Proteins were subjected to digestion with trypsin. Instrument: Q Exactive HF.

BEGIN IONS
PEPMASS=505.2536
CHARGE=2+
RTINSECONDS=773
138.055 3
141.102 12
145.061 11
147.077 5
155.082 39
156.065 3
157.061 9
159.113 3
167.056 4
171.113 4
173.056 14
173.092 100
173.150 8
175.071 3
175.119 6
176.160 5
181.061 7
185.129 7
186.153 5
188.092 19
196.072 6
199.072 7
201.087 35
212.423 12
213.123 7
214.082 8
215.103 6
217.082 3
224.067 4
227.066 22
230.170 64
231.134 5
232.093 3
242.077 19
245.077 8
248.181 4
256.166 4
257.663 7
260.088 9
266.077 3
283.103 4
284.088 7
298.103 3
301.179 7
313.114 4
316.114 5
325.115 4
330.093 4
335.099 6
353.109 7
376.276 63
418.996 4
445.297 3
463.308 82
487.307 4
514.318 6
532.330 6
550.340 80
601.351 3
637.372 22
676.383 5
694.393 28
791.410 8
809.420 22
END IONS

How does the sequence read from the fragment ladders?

Precursor m/z 505.2536, charge 2+, neutral mass 1008.493 Da.

Stepping through the y ions from the C-terminus, beginning from water plus a proton (19.018):
y1 376.276: +357.258 = K(+229.16)
y2 463.308: +87.032 = S
y3 550.340: +87.032 = S
y4 637.372: +87.032 = S
y5 694.393: +57.021 = G
y6 809.420: +115.027 = D
Last y ion to MH+: 200.08 = a gap that may be A + E (this step gives no order)

b series | from N-terminus | start H+ (1.007):
b2 201.087: +200.080 = a gap that may be A + E (this step gives no order)
b3 316.114: +115.027 = D

Partial sequence: [200.080 Da]DGSSSK(tmt).

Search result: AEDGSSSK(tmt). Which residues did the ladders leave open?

AE weighs 200.080, for the gap of 200.080.
The peptide's calculated mass is 1008.493 Da.

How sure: 99%
Matched peaks:
mz,ion
145.06,internal GS
147.08,internal SS-CO
157.06,internal SS-H2O
173.06,internal DG
173.09,a2
175.07,internal SS
201.09,b2
214.08,internal GSS-H2O
217.08,internal ED-CO
227.07,internal ED-H2O
230.17,intact tag
232.09,internal GSS
242.08,internal DGS-H2O
245.08,internal ED
260.09,internal DGS
298.10,b3-H2O
316.11,b3
376.28,y1
445.30,y2-H2O
463.31,y2
532.33,y3-H2O
550.34,y3
637.37,y4
676.38,y5-H2O
694.39,y5
791.41,y6-H2O
809.42,y6